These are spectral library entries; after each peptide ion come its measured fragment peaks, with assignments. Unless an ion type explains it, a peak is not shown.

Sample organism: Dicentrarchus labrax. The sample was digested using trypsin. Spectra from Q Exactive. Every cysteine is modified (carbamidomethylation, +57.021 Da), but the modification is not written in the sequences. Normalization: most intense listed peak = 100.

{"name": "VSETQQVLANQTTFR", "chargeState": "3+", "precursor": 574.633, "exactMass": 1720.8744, "mz_values": [120.081,158.092,159.113,169.097,175.119,187.108,298.140,423.234,524.282,545.259,652.342,673.315,749.363,766.384,820.395,837.422,933.486,950.504], "intensity_values": [100,23,80,17,65,92,13,20,47,14,34,33,22,61,18,59,13,34], "ann": ["Imm-F","y1-17","a2","b2-18","y1","b2","b3-18","y3","y4","b5","y5","b6","y6-17","y6","y7-17","y7","y8-17","y8"]}
ID confidence: 99%

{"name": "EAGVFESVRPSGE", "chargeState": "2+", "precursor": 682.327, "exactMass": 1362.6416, "mz_values": [102.055,120.081,129.102,148.060,157.097,173.092,183.076,185.092,201.087,240.097,249.123,258.108,277.118,329.181,339.166,343.209,357.176,389.166,486.234,545.266,644.334,731.367,842.402,860.409,975.491,989.470,1007.478,1106.549,1163.563], "intensity_values": [4,24,42,3,4,12,27,7,9,7,10,28,14,23,17,5,7,16,4,19,17,63,6,53,4,3,100,5,8], "ann": ["a1","Imm-F","internal GV-28","y1","internal GV","a2","b2-18","internal PS","b2","b3-18","internal FE-28","b3","internal FE","a4","b4-18","internal SVR","b4","y4","b5-18","y5","y6","y7","y8-18","y8","b9","y9-18","y9","y10","y11"]}
ID confidence: 99%

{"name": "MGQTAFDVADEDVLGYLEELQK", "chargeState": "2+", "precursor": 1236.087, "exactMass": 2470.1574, "mz_values": [317.128,388.255,471.202,489.213,517.297,646.340,759.427,979.506,1092.591,1093.603,1306.695,1550.762,1621.793,1720.863,1982.949], "intensity_values": [44,26,41,22,46,44,38,100,33,37,28,43,54,37,27], "ann": ["b3","y3","b5-18","b5","y4","y5","y6","y8","y9","y9 M+1","y11","y13","y14","y15","y17"]}
ID confidence: 99%

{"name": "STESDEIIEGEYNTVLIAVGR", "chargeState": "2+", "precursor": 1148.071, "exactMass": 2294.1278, "mz_values": [171.077,175.119,232.140,300.119,332.108,402.246,445.194,502.175,515.332,520.187,628.413,631.219,649.229,727.482,744.304,762.315,828.528,942.571,1004.446,1105.633,1234.680,1291.706,1420.741,1533.828,1646.911], "intensity_values": [16,20,35,16,11,74,11,12,19,12,44,16,18,23,13,25,15,21,12,45,19,100,86,84,22], "ann": ["b2-18","y1","y2","b3-18","internal ESD","y4","internal SDEI","b5-18","y5","b5","y6","b6-18","b6","y7","b7-18","b7","y8","y9","b9","y10","y11","y12","y13","y14","y15"]}
ID confidence: 99%

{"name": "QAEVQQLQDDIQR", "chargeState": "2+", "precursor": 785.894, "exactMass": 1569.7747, "mz_values": [172.108,175.119,182.092,183.076,200.103,201.123,228.134,229.118,257.124,303.177,311.135,312.118,329.145,410.201,411.186,416.260,428.214,531.288,538.263,646.315,667.305,756.362,774.373,776.887,887.459,997.502,998.488,1015.516,1126.553,1143.584,1242.640,1371.685], "intensity_values": [43,44,29,20,49,17,23,11,23,27,35,47,53,26,30,44,23,43,12,53,14,17,100,86,80,18,37,74,45,72,32,22], "ann": ["a2","y1","b2-18","b2-17","b2","internal EV-28","internal VQ","internal EV","internal QQ","y2","b3-18","b3-17","b3","b4-18","b4-17","y3","b4","y4","b5-18","y5","b6-17","y6-18","y6","p-18^2+","y7","y8-18","y8-17","y8","y9-17","y9","y10","y11"]}
ID confidence: 99%